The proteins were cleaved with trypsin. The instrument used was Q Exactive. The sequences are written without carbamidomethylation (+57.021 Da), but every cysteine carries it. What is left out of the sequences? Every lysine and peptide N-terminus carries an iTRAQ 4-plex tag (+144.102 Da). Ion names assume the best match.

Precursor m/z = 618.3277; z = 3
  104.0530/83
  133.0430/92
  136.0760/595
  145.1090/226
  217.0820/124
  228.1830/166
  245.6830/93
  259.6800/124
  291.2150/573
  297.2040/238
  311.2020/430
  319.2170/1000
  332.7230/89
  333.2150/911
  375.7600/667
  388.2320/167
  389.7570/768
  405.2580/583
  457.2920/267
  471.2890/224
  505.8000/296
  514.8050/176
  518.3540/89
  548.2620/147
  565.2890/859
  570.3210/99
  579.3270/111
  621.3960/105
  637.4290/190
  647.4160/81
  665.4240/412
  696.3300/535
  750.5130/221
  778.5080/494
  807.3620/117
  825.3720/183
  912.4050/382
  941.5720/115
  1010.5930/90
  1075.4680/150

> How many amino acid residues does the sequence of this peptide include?
Peptide length = 11 residues.

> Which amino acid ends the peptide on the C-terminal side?
Lysine, K.

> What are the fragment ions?
291.2150 y1
405.2580 y2
565.2890 y3
696.3300 y4
825.3720 y5
912.4050 y6
1075.4680 y7
518.3540 b2
259.6800 b2++
665.4240 b3
333.2150 b3++
778.5080 b4
389.7570 b4++
941.5720 b5
471.2890 b5++
514.8050 b6++
579.3270 b7++
388.2320 y2-NH3
548.2620 y3-NH3
807.3620 y5-H2O
647.4160 b3-H2O
1010.5930 b6-H2O
505.8000 b6-H2O++
570.3210 b7-H2O++
637.4290 a3
750.5130 a4
217.0820 internal SE
104.0530 imm M
133.0430 imm C(cam)
136.0760 imm Y
145.1090 whole tag

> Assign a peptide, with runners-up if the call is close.
#1 KTFLYSEMCNK [99%]